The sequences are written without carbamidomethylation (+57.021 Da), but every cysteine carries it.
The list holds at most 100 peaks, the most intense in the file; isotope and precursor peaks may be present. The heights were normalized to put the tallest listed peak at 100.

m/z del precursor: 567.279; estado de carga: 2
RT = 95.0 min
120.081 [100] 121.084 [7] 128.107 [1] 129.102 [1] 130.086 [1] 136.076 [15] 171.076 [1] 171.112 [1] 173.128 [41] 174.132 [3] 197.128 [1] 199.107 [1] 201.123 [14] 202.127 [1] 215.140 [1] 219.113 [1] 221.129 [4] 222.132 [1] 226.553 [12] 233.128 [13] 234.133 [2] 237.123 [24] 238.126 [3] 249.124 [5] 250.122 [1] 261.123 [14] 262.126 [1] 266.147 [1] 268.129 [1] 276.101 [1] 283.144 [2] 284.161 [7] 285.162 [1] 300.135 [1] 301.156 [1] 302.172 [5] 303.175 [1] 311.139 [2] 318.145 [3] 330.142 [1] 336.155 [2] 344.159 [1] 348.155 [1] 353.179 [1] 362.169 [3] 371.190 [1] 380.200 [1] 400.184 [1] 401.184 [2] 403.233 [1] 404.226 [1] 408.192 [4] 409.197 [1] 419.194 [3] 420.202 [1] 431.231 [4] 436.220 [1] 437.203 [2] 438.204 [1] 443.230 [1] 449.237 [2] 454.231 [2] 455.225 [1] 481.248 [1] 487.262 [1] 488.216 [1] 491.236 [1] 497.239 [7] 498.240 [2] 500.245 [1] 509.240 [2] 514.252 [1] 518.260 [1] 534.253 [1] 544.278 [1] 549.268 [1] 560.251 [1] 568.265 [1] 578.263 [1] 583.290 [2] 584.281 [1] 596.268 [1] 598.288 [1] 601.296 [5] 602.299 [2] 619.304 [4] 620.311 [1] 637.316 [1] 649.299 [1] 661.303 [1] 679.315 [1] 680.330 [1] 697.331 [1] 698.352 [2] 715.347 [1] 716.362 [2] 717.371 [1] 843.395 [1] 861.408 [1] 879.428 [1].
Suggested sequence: SITFSTPYFA [0.99]
Mods: none; Formula: C55H76N10O16; Calculated monoisotopic mass: 1132.5441 Da; Backbone bonds with an ion: 7 of 9; Source protein: Uncharacterized protein (CBS1_07155, A0AAE5XCQ6); Species: Fervidobacterium changbaicum; Precursor neutral mass: 1132.543 Da; Residues the ladder does not order: S1-I2, F9-A10
Interpreted peaks: 120.081 [immonium F]; 121.084 [immonium F iso1]; 136.076 [immonium Y]; 171.112 [int. TP-CO]; 173.128 [a2]; 174.132 [a2 iso1]; 197.128 [int. IT-H2O]; 199.107 [int. TP]; 201.123 [b2]; 202.127 [b2 iso1]; 215.140 [int. IT]; 219.113 [y2-H2O]; 221.129 [int. TF-CO]; 222.132 [int. TF-CO iso1]; 233.128 [int. PY-CO]; 234.133 [int. PY-CO iso1]; 237.123 [y2]; 238.126 [y2 iso1]; 249.124 [int. TF]; 261.123 [int. PY]; 262.126 [int. PY iso1]; 283.144 [int. YF-CO]; 284.161 [b3-H2O]; 285.162 [b3-H2O iso1]; 302.172 [b3]; 303.175 [b3 iso1]; 311.139 [int. YF]; 318.145 [int. TFS-H2O]; 336.155 [int. TFS]; 344.159 [int. TPY-H2O]; 362.169 [int. TPY]; 400.184 [y3]; 408.192 [int. PYF]; 409.197 [int. PYF iso1]; 431.231 [b4-H2O]; 437.203 [int. TFST]; 438.204 [int. TFST iso1]; 449.237 [b4]; 497.239 [y4]; 498.240 [y4 iso1]; 509.240 [int. TPYF]; 518.260 [b5-H2O]; 598.288 [y5]; 619.304 [b6-H2O]; 620.311 [b6-H2O iso1]; 637.316 [b6]; 716.362 [b7-H2O]; 717.371 [b7-H2O iso1]; 879.428 [b8-H2O]

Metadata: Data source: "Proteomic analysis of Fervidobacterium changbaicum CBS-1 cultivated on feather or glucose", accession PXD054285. This sample is of Fervidobacterium changbaicum origin. The sample: strain: CBS-1; genome: CP026721. The enzyme used for digestion was trypsin. Run on Orbitrap Exploris 480.